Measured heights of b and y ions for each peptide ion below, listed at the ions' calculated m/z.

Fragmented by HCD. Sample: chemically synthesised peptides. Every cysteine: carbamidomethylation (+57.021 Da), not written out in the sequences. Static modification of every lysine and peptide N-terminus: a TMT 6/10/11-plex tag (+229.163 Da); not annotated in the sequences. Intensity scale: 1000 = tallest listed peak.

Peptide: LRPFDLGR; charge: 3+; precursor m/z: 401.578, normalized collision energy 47
(175.119,770) (y1); (232.140,250) (y2); (250.181,70) (b2²⁺); (298.708,30) (b3²⁺);
(343.254,440) (b1); (345.224,1000) (y3); (352.690,10) (y6²⁺); (372.242,40) (b4²⁺);
(429.755,210) (b5²⁺); (460.251,190) (y4); (607.320,90) (y5); (704.373,140) (y6)

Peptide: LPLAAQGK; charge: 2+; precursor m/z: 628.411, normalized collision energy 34
(343.254,750) (b1); (376.276,130) (y1); (433.297,190) (y2); (457.287,150) (y7²⁺);
(553.391,70) (b3); (561.356,110) (y3); (624.428,60) (b4); (632.393,150) (y4);
(695.465,60) (b5); (703.430,130) (y5); (816.514,30) (y6); (823.524,30) (b6);
(913.567,1000) (y7)

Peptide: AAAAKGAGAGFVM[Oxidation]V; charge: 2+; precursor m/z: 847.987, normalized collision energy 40
(265.122,130) (y2); (301.207,290) (b1); (372.244,210) (b2); (443.282,250) (b3);
(500.321,160) (b7²⁺); (514.319,180) (b4); (528.832,260) (b8²⁺); (564.351,390) (b9²⁺);
(592.861,1000) (b10²⁺); (666.395,870) (b11²⁺); (715.930,350) (b12²⁺); (871.577,50) (b5);
(928.598,60) (b6); (999.635,70) (b7); (1056.657,50) (b8); (1127.694,30) (b9);
(1184.715,100) (b10)

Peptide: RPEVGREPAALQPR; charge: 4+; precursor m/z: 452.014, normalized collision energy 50
(136.589,20) (y2²⁺); (175.119,1000) (y1); (193.639,160) (b1²⁺); (257.161,10) (y4²⁺);
(272.172,800) (y2); (306.687,530) (b3²⁺); (308.857,190) (b6³⁺); (346.533,20) (y9³⁺);
(351.872,70) (b7³⁺); (356.221,80) (b4²⁺); (376.724,20) (y7²⁺); (384.732,270) (b5²⁺);
(386.271,230) (b1); (398.563,480) (y11³⁺); (400.230,240) (y3); (407.902,130) (b9³⁺);
(431.581,60) (b10³⁺); (462.782,60) (b6²⁺); (513.314,280) (y4); (519.296,330) (y9²⁺);
(527.304,50) (b7²⁺); (544.312,20) (b13³⁺); (547.807,30) (y10²⁺); (575.830,60) (b8²⁺);
(584.352,320) (y5); (597.341,260) (y11²⁺); (611.349,150) (b9²⁺); (612.367,160) (b3);
(646.867,30) (b10²⁺); (655.389,230) (y6); (661.862,10) (y12²⁺); (710.389,20) (y13²⁺);
(711.435,40) (b4); (752.441,350) (y7); (768.457,200) (b5); (881.484,80) (y8);
(1037.585,70) (y9)

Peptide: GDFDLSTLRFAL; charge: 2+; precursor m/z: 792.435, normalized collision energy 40
(132.102,40) (y1); (287.192,90) (b1); (402.219,500) (b2); (506.309,90) (y4);
(549.287,120) (b3); (617.835,170) (b9²⁺); (619.393,70) (y5); (664.314,1000) (b4);
(777.398,250) (b5); (807.472,200) (y7); (864.430,270) (b6); (920.556,350) (y8);
(965.478,130) (b7); (1182.652,210) (y10)

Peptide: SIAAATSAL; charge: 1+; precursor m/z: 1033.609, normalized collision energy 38
(203.139,20) (y2); (317.202,720) (b1); (430.286,640) (b2); (501.323,1000) (b3);
(572.361,880) (b4); (643.398,460) (b5); (744.445,170) (b6); (831.477,70) (b7);
(902.514,20) (b8)

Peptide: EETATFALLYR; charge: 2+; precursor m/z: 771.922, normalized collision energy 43
(175.119,1000) (y1); (338.182,230) (y2); (359.213,450) (b1); (451.266,130) (y3);
(488.255,360) (b2); (564.350,100) (y4); (589.303,300) (b3); (635.388,90) (y5);
(660.340,430) (b4); (761.388,820) (b5); (782.456,90) (y6); (883.504,110) (y7);
(908.456,510) (b6); (954.541,120) (y8); (979.493,750) (b7); (1055.588,160) (y9);
(1092.578,170) (b8); (1184.631,160) (y10)

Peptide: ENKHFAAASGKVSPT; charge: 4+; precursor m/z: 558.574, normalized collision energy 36
(120.066,20) (y1); (217.118,1000) (y2); (304.150,140) (y3); (323.196,350) (b4³⁺);
(359.213,30) (b1); (372.219,410) (b5³⁺); (395.898,690) (b6³⁺); (415.760,250) (b3²⁺);
(419.577,510) (b7³⁺); (443.256,150) (b8³⁺); (472.266,40) (b9³⁺); (473.256,10) (b2);
(484.290,710) (b4²⁺); (491.273,30) (b10³⁺); (557.824,180) (b5²⁺); (559.324,30) (y10²⁺);
(593.343,180) (b6²⁺); (610.359,420) (b11³⁺); (628.861,150) (b7²⁺); (643.382,260) (b12³⁺);
(664.380,80) (b8²⁺); (672.393,360) (b13³⁺); (707.896,10) (b9²⁺); (736.407,20) (b10²⁺);
(760.477,10) (y5); (817.498,20) (y6); (830.514,30) (b3); (904.530,20) (y7);
(975.567,10) (y8)

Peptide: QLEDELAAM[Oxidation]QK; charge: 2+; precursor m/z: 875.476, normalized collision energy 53
(358.229,1000) (b1); (376.276,170) (y1); (471.313,180) (b2); (504.334,50) (y2);
(600.355,120) (b3); (715.382,400) (b4); (844.425,150) (b5); (957.509,40) (b6);
(1028.546,10) (b7)

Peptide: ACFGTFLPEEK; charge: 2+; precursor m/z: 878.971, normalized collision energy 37
(301.207,260) (b1); (376.276,330) (y1); (461.238,300) (b2); (505.318,230) (y2);
(608.306,130) (b3); (634.361,40) (y3); (665.328,160) (b4); (731.414,1000) (y4);
(766.376,390) (b5); (844.498,190) (y5); (913.444,540) (b6); (991.566,80) (y6);
(1026.528,380) (b7); (1092.614,40) (y7); (1149.635,80) (y8); (1252.623,40) (b9);
(1296.704,40) (y9); (1381.666,40) (b10); (1456.734,40) (y10)

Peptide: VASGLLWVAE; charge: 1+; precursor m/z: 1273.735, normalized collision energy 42
(219.098,10) (y2); (329.239,410) (b1); (400.276,300) (b2); (487.308,340) (b3);
(544.329,1000) (b4); (657.413,820) (b5); (770.497,300) (b6); (956.577,30) (b7)

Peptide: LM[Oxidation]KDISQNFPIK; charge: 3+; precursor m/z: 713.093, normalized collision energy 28
(293.710,120) (y3²⁺); (343.254,70) (b1); (367.244,40) (y4²⁺); (376.276,240) (y1);
(424.277,20) (b3²⁺); (481.791,420) (b4²⁺); (489.360,70) (y2); (490.290,10) (b2);
(538.333,150) (b5²⁺); (581.849,100) (b6²⁺); (586.413,1000) (y3); (645.866,150) (y9²⁺);
(702.900,590) (b8²⁺); (733.481,180) (y4); (776.434,550) (b9²⁺); (824.495,20) (y10²⁺);
(824.960,20) (b10²⁺); (847.524,110) (y5); (881.502,40) (b11²⁺); (898.013,30) (y11²⁺);
(975.582,30) (y6); (1062.615,40) (y7); (1175.699,70) (y8)

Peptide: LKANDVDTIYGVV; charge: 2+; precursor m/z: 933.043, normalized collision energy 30
(217.155,40) (y2); (343.254,20) (b1); (437.239,30) (y4); (550.347,70) (b6²⁺);
(607.861,500) (b7²⁺); (658.385,1000) (b8²⁺); (700.512,10) (b2); (714.927,820) (b9²⁺);
(771.549,10) (b3); (796.458,460) (b10²⁺); (824.969,950) (b11²⁺); (874.503,240) (b12²⁺);
(885.592,10) (b4); (1000.619,40) (b5); (1099.688,20) (b6); (1214.714,60) (b7);
(1315.762,50) (b8); (1428.846,50) (b9); (1591.910,10) (b10)

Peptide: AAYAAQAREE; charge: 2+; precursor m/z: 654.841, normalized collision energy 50
(148.060,80) (y1); (277.103,30) (y2); (301.207,820) (b1); (372.244,950) (b2);
(433.204,80) (y3); (504.241,90) (y4); (535.308,1000) (b3); (606.345,970) (b4);
(632.300,30) (y5); (677.382,290) (b5); (703.337,40) (y6); (774.374,50) (y7);
(805.441,60) (b6); (876.478,20) (b7); (937.437,30) (y8); (1008.474,30) (y9)